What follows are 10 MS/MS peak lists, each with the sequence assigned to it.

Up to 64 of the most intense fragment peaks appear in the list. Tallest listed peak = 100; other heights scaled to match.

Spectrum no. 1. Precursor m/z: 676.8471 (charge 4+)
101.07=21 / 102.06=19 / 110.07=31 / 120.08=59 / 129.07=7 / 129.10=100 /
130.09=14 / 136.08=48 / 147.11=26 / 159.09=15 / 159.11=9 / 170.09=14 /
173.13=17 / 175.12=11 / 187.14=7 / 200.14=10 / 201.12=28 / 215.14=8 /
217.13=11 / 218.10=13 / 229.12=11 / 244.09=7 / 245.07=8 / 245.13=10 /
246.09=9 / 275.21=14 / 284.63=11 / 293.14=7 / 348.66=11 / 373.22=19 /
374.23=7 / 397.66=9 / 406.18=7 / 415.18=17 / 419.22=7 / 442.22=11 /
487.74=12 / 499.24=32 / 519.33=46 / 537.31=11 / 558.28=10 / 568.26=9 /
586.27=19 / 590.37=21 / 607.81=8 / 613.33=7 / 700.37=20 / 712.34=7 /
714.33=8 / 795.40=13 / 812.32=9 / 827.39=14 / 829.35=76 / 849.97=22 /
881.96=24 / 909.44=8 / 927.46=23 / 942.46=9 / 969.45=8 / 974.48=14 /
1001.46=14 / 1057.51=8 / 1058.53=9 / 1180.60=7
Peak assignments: 147.11 (y1 +K), 275.21 (y2 +K), 519.33 (y4 +PF), 590.37 (y5 +A), 881.96 (y15 2+), 442.22 (b6), 499.24 (b7 +G), 586.27 (b8 +S), 714.33 (b9 +Q), 829.35 (b10 +D), 415.18 (b10 2+), 827.39 (b17 2+), 1001.46 (b20 2+ +FSN), 129.10 (y1-H2O), 130.09 (y1-NH3), 849.97 (y15-CH4SO 2+), 1180.60 (y22-NH3 2+), 568.26 (b8-H2O), 284.63 (b8-H2O 2+), 348.66 (b9-H2O 2+), 812.32 (b10-NH3), 406.18 (b10-H2O 2+), 558.28 (a8), 201.12 (internal-DL-CO), 217.13 (internal-PF-CO), 229.12 (internal-DL), 244.09 (internal-QD), 245.13 (internal-PF), 373.22 (internal-PFK), 712.34 (internal-PM[+15.9949]RPVD), 101.07 (imm. Q), 120.08 (imm. F)
Match: RGGGGGGSQDLPM[+15.9949]RPVDFSNLAPFKK
Match probability: 0.90
Modified residues: oxidation on M13
Taxon: Drosophila melanogaster
Order taken from the database: R1-G6, P12-D17, F18-N20, P23-F24

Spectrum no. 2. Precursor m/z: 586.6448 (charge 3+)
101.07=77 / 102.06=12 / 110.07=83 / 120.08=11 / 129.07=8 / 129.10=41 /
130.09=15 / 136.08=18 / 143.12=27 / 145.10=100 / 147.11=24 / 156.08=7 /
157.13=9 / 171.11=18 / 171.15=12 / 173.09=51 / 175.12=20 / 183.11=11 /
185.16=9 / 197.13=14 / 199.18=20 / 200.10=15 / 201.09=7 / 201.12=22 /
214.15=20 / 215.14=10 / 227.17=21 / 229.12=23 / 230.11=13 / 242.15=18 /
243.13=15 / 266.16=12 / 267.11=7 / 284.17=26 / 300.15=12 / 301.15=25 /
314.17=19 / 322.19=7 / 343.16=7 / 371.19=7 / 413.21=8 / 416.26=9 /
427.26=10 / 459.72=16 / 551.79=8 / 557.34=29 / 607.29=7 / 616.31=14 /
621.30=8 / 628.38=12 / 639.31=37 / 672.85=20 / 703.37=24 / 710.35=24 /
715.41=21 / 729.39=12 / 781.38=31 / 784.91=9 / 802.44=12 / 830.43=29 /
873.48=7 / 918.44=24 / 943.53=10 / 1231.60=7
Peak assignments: 147.11 (y1 +K), 284.17 (y2 +H), 413.21 (y3 +E), 639.31 (y5 +PE), 710.35 (y6 +A), 781.38 (y7 +A), 918.44 (y8 +H), 459.72 (y8 2+), 551.79 (y10 2+ +AL), 1231.60 (y11 +E), 616.31 (y11 2+), 672.85 (y12 2+ +I), 729.39 (y13 2+ +L), 173.09 (b2 +TA), 301.15 (b3 +Q), 129.10 (y1-H2O), 130.09 (y1-NH3), 266.16 (y2-H2O), 621.30 (y5-H2O), 784.91 (y14-NH3 2+), 145.10 (a2), 199.18 (internal-LI-CO), 200.10 (internal-AQ), 201.09 (internal-EA), 214.15 (internal-QL-CO), 215.14 (internal-IE-CO), 227.17 (internal-LI), 242.15 (internal-QL), 243.13 (internal-IE), 267.11 (internal-EH), 314.17 (internal-IEA), 322.19 (internal-ALH), 427.26 (internal-LIEA), 101.07 (imm. Q), 102.06 (imm. E), 110.07 (imm. H)
Match: TAQLIEALHAAPEEHK
Match probability: 0.99
Modified residues: none
Taxon: Drosophila melanogaster
Order taken from the database: T1-A2, A7-L8, P12-E13

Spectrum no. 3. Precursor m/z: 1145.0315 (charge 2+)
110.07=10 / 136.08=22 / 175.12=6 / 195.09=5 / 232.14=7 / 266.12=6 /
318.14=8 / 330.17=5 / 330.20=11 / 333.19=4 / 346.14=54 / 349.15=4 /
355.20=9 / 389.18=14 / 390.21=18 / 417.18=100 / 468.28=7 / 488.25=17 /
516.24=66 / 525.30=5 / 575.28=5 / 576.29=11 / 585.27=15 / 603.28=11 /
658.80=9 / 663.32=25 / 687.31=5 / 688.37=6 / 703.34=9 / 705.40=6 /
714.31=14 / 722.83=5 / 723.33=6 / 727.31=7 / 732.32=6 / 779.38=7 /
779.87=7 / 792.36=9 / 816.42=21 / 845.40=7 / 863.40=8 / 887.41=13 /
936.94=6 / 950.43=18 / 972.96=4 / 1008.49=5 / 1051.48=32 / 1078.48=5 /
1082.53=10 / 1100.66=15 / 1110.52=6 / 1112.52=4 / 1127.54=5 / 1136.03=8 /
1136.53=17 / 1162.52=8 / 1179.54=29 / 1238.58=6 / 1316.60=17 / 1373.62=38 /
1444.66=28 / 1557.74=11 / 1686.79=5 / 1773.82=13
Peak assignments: 175.12 (y1 +R), 232.14 (y2 +G), 333.19 (y3 +T), 390.21 (y4 +G), 576.29 (y5 +W), 663.32 (y6 +S), 792.36 (y7 +E), 863.40 (y8 +A), 950.43 (y9 +S), 1051.48 (y10 +T), 1179.54 (y11 +Q), 1316.60 (y12 +H), 658.80 (y12 2+), 1373.62 (y13 +G), 687.31 (y13 2+), 1444.66 (y14 +A), 722.83 (y14 2+), 1557.74 (y15 +L), 779.38 (y15 2+), 1686.79 (y16 +E), 1773.82 (y17 +S), 887.41 (y17 2+), 936.94 (y18 2+ +V), 346.14 (b3 +[-17.0265]-QAY), 417.18 (b4 +A), 516.24 (b5 +V), 603.28 (b6 +S), 732.32 (b7 +E), 845.40 (b8 +L), 1110.52 (b11 +AGH), 1238.58 (b12 +Q), 1162.52 (y11-NH3), 585.27 (b6-H2O), 714.31 (b7-H2O), 318.14 (a3), 389.18 (a4), 488.25 (a5), 575.28 (a6), 1082.53 (a11), 1136.03 (prec-H2O 2+), 1136.53 (prec-NH3 2+), 195.09 (internal-GH), 266.12 (internal-HQ), 330.17 (internal-SEL), 110.07 (imm. H), 136.08 (imm. Y), 723.33 (y14 2+ 13C), 779.87 (y15 2+ 13C)
Match: [-17.0265]-QAYAVSELAGHQTSAESWGTGR
Match probability: 0.99
Modified residues: cyclisation to pyroglutamate on the N-terminus
Order taken from the database: Q1-Y3

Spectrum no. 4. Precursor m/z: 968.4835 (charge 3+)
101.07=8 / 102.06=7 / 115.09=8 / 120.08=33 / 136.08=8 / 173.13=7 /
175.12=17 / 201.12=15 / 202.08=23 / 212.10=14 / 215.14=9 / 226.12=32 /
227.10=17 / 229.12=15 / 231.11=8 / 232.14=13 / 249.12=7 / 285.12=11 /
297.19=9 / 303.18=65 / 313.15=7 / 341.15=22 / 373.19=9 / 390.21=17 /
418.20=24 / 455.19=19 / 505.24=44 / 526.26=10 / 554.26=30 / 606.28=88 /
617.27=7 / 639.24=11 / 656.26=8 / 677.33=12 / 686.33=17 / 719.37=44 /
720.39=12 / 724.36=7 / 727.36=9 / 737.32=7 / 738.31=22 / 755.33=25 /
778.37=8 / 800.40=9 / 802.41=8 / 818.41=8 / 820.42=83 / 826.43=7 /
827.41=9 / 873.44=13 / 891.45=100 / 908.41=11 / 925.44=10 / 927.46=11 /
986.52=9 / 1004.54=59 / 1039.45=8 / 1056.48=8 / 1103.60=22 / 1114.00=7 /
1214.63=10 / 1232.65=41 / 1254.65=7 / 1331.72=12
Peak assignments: 175.12 (y1 +R), 232.14 (y2 +G), 303.18 (y3 +A), 418.20 (y4 +D), 505.24 (y5 +S), 606.28 (y6 +T), 719.37 (y7 +L), 820.42 (y8 +T), 891.45 (y9 +A), 1004.54 (y10 +L), 1103.60 (y11 +V), 1232.65 (y12 +E), 1331.72 (y13 +V), 202.08 (b2 +SN), 656.26 (b6), 755.33 (b7 +V), 925.44 (b9 +GL), 1056.48 (b10 +M), 802.41 (y8-H2O), 873.44 (y9-H2O), 986.52 (y10-H2O), 1214.63 (y12-H2O), 639.24 (b6-NH3), 737.32 (b7-H2O), 738.31 (b7-NH3), 908.41 (b9-NH3), 1039.45 (b10-NH3), 173.13 (internal-LS-CO), 201.12 (internal-LS), 212.10 (internal-NP), 215.14 (internal-TL), 227.10 (internal-PE), 229.12 (internal-VE), 341.15 (internal-NPE), 455.19 (internal-NPEN), 554.26 (internal-PENNV), 102.06 (imm. E)
Match: SNPENNVGLMTLSNTVEVLATLTSDAGR
Match probability: 0.99
Modified residues: none
Taxon: Drosophila melanogaster
Order taken from the database: S1-N2, P3-N6, G8-L9, T11-T15

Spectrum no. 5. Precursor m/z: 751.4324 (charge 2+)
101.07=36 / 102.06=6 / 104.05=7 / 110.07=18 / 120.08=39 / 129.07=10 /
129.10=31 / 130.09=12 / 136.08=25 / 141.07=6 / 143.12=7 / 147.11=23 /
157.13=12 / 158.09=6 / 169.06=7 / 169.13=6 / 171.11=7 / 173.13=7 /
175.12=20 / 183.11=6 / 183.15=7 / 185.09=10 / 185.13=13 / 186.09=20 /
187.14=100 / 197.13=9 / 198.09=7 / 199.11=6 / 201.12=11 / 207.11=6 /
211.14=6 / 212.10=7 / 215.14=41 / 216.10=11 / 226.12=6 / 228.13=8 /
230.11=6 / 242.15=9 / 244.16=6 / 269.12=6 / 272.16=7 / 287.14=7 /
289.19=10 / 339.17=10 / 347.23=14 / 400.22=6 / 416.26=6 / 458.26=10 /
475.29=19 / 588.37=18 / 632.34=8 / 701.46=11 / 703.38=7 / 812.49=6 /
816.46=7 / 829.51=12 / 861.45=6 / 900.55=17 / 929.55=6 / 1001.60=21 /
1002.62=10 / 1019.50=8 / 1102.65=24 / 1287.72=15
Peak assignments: 147.11 (y1 +K), 347.23 (y3 +SI), 475.29 (y4 +Q), 588.37 (y5 +I), 701.46 (y6 +L), 829.51 (y7 +Q), 900.55 (y8 +A), 1001.60 (y9 +T), 1102.65 (y10 +T), 1287.72 (y12 +GQ), 215.14 (b2 +TL), 272.16 (b3 +G), 400.22 (b4 +Q), 129.10 (y1-H2O), 130.09 (y1-NH3), 458.26 (y4-NH3), 812.49 (y7-NH3), 197.13 (b2-H2O), 187.14 (a2), 244.16 (a3), 143.12 (internal-LG-CO), 158.09 (internal-GQ-CO), 171.11 (internal-LG), 173.13 (internal-SI-CO), 183.11 (internal-SI-H2O), 186.09 (internal-GQ), 198.09 (internal-QS-H2O), 201.12 (internal-SI), 212.10 (internal-QT-H2O), 216.10 (internal-QS), 230.11 (internal-QT), 242.15 (internal-QL), 269.12 (internal-GQT-H2O), 287.14 (internal-GQT), 101.07 (imm. Q)
Match: TLGQTTAQLIQSIK
Match probability: 0.99
Modified residues: none
Taxon: Drosophila melanogaster
Order taken from the database: T1-L2, S12-I13

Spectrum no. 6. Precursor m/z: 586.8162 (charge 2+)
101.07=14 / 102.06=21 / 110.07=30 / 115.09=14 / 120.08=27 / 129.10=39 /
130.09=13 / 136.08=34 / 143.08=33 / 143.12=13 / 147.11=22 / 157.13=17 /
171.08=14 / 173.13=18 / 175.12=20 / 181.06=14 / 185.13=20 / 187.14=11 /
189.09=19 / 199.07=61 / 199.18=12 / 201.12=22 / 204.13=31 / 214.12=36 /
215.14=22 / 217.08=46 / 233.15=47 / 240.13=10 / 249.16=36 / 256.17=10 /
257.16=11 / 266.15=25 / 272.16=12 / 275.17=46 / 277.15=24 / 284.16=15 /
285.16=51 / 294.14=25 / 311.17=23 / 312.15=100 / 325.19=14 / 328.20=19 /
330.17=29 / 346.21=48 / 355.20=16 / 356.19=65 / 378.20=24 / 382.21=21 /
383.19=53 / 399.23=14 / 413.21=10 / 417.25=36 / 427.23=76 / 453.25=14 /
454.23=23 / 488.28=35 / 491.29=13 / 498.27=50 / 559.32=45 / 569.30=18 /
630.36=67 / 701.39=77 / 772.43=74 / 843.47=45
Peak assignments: 147.11 (y1 +K), 204.13 (y2 +G), 275.17 (y3 +A), 346.21 (y4 +A), 417.25 (y5 +A), 488.28 (y6 +A), 559.32 (y7 +A), 630.36 (y8 +A), 701.39 (y9 +A), 772.43 (y10 +A), 843.47 (y11 +A), 217.08 (b2 +ES), 330.17 (b3 +L), 129.10 (y1-H2O), 130.09 (y1-NH3), 257.16 (y3-H2O), 328.20 (y4-H2O), 378.20 (y10-NH3 2+), 199.07 (b2-H2O), 312.15 (b3-H2O), 383.19 (b4-H2O), 454.23 (b5-H2O), 102.06 (a1), 189.09 (a2), 115.09 (internal-AA-CO), 143.08 (internal-AA), 157.13 (internal-LA-CO), 173.13 (internal-SL-CO), 185.13 (internal-LA), 201.12 (internal-SL), 214.12 (internal-AAA), 256.17 (internal-LAA), 272.16 (internal-SLA), 285.16 (internal-AAAA)
Match: ESLAAAAAAAAAGK
Match probability: 0.99
Modified residues: none
Taxon: Drosophila melanogaster
Order taken from the database: E1-S2

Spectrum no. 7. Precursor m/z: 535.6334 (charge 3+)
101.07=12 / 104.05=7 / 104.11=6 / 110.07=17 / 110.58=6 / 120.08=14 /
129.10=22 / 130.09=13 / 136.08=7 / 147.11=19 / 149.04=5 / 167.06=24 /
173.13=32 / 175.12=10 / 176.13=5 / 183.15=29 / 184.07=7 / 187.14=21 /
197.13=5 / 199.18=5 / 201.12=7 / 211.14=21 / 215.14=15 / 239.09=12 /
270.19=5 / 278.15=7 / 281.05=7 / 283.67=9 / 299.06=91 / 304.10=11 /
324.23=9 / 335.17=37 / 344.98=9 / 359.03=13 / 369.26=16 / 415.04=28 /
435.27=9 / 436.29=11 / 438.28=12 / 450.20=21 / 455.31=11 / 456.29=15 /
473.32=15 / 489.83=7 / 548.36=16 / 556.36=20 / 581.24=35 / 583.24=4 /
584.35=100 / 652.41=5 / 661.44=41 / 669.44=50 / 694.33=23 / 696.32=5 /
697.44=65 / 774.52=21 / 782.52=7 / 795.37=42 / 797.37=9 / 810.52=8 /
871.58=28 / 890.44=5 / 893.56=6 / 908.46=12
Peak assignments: 147.11 (y1 +K), 278.15 (y2 +M), 335.17 (y3 +G), 450.20 (y4 +D), 581.24 (y5 +M), 694.33 (y6 +L), 795.37 (y7 +T), 908.46 (y8 +L), 270.19 (b2 +RI), 369.26 (b3 +V), 456.29 (b4 +S), 584.35 (b5 +Q), 697.44 (b6 +L), 810.52 (b7 +L), 129.10 (y1-H2O), 130.09 (y1-NH3), 890.44 (y8-H2O), 176.13 (b3-H2O 2+), 438.28 (b4-H2O), 283.67 (b5-H2O 2+), 893.56 (b8-H2O), 556.36 (a5), 669.44 (a6), 782.52 (a7), 304.10 (internal-MDG), 101.07 (imm. Q), 104.05 (imm. M)
Match: RIVSQLLTLMDGMK
Match probability: 0.99
Modified residues: none
Order taken from the database: R1-I2

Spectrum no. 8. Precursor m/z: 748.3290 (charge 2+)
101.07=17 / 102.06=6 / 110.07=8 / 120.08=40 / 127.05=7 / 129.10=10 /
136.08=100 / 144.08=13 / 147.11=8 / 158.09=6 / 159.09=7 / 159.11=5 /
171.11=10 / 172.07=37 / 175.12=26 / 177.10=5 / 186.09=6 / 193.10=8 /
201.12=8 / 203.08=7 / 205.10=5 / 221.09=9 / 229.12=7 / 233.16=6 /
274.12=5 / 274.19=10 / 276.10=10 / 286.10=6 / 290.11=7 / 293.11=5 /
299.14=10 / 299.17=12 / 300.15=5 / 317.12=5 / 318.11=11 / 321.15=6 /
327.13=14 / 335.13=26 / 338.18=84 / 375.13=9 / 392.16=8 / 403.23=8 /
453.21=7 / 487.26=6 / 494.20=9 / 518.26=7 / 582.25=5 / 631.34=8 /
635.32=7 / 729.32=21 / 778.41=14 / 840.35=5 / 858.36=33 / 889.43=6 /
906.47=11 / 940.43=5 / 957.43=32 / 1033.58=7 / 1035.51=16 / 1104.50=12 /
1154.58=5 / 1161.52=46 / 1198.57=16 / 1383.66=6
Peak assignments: 175.12 (y1 +R), 338.18 (y2 +Y), 453.21 (y3 +D), 582.25 (y4 +E), 729.32 (y5 +F), 858.36 (y6 +E), 957.43 (y7 +V), 1104.50 (y8 +F), 1161.52 (y9 +G), 172.07 (b2 +NG), 335.13 (b3 +Y), 392.16 (b4 +G), 158.09 (y1-NH3), 321.15 (y2-NH3), 840.35 (y6-H2O), 317.12 (b3-H2O), 318.11 (b3-NH3), 375.13 (b4-NH3), 144.08 (a2), 177.10 (internal-GF-CO), 193.10 (internal-GY-CO), 201.12 (internal-VE-CO), 205.10 (internal-GF), 221.09 (internal-GY), 229.12 (internal-VE), 102.06 (imm. E), 120.08 (imm. F), 136.08 (imm. Y)
Match: NGYGFVEFEDYR
Match probability: 0.99
Modified residues: none
Taxon: Drosophila melanogaster
Order taken from the database: N1-G2

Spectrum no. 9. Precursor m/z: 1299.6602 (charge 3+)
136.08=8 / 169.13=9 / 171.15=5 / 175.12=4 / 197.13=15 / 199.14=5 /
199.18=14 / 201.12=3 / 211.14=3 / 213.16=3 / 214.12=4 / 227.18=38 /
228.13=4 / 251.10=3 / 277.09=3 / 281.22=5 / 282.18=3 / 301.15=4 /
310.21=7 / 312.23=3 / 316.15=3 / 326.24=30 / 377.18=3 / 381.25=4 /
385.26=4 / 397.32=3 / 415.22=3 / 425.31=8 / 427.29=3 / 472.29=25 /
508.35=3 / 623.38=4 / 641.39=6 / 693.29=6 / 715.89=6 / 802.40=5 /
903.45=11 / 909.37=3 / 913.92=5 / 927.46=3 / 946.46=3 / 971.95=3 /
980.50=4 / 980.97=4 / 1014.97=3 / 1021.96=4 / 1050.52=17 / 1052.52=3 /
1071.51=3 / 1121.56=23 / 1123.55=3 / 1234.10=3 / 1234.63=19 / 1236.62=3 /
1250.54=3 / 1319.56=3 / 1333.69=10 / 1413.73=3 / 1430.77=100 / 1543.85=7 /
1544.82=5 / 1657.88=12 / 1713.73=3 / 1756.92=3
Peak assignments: 175.12 (y1 +R), 385.26 (y3 +PL), 472.29 (y4 +S), 802.40 (y7 +NTD), 903.45 (y8 +T), 1050.52 (y9 +F), 1121.56 (y10 +A), 1234.63 (y11 +I), 1430.77 (y13 +PV), 715.89 (y13 2+), 1543.85 (y14 +I), 1657.88 (y15 +N), 227.18 (b2 +LL), 326.24 (b3 +V), 425.31 (b4 +V), 641.39 (b6 +TD), 1234.10 (b22 2+), 228.13 (y4-NH3 2+), 1413.73 (y13-NH3), 508.35 (b5-H2O), 623.38 (b6-H2O), 980.97 (b18-NH3 2+), 199.18 (a2), 397.32 (a4), 169.13 (internal-PV-CO), 171.15 (internal-VV-CO), 197.13 (internal-PV), 199.14 (internal-VV), 201.12 (internal-VT), 211.14 (internal-PI), 213.16 (internal-LV), 214.12 (internal-VN), 251.10 (internal-SY), 277.09 (internal-M[+15.9949]E), 310.21 (internal-IPV), 312.23 (internal-LVV), 316.15 (internal-VTD), 377.18 (internal-YVN), 381.25 (internal-PVIA), 693.29 (internal-PNTDHQ), 136.08 (imm. Y)
Match: LLVVTDPNTDHQPIM[+15.9949]EASYVNIPVIAFTNTDSPLR
Match probability: 0.90
Modified residues: oxidation on M15
Order taken from the database: T5-D6, P7-V20, P23-V24, N29-D31, P33-L34

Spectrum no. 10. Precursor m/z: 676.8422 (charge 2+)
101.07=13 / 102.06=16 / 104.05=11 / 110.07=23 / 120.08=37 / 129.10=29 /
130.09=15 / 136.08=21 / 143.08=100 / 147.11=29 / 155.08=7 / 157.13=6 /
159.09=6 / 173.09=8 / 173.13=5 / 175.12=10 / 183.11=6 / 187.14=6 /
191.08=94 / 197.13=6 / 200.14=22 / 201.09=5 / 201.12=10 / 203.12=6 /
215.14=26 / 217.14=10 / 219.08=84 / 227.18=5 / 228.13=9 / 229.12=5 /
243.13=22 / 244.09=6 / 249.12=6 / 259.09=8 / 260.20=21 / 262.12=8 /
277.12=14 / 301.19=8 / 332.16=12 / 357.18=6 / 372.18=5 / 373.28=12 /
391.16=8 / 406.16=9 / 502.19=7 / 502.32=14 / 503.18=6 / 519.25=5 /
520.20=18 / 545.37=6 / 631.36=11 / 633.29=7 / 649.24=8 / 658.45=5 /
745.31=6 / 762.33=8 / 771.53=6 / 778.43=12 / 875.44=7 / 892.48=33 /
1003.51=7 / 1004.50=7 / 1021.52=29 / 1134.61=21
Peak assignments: 147.11 (y1 +K), 260.20 (y2 +L), 373.28 (y3 +I), 502.32 (y4 +E), 631.36 (y5 +E), 778.43 (y6 +F), 892.48 (y7 +N), 1021.52 (y8 +E), 1134.61 (y9 +L), 219.08 (b2 +SM), 332.16 (b3 +L), 129.10 (y1-H2O), 130.09 (y1-NH3), 1003.51 (y8-H2O), 1004.50 (y8-NH3), 191.08 (a2), 215.14 (internal-LE-CO), 227.18 (internal-IL), 243.13 (internal-LE), 244.09 (internal-EN), 249.12 (internal-FE-CO), 259.09 (internal-EE), 262.12 (internal-NF), 277.12 (internal-FE), 357.18 (internal-LEN), 372.18 (internal-EEI), 391.16 (internal-ENF), 406.16 (internal-FEE), 519.25 (internal-FEEI), 520.20 (internal-ENFE), 102.06 (imm. E), 104.05 (imm. M), 120.08 (imm. F)
Match: SMLENFEEILK
Match probability: 0.99
Modified residues: none
Taxon: Drosophila melanogaster
Order taken from the database: S1-M2

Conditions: This sample is of Drosophila melanogaster origin. Cleaved with trypsin. The spectra come from Q Exactive, and fragmentation was by HCD.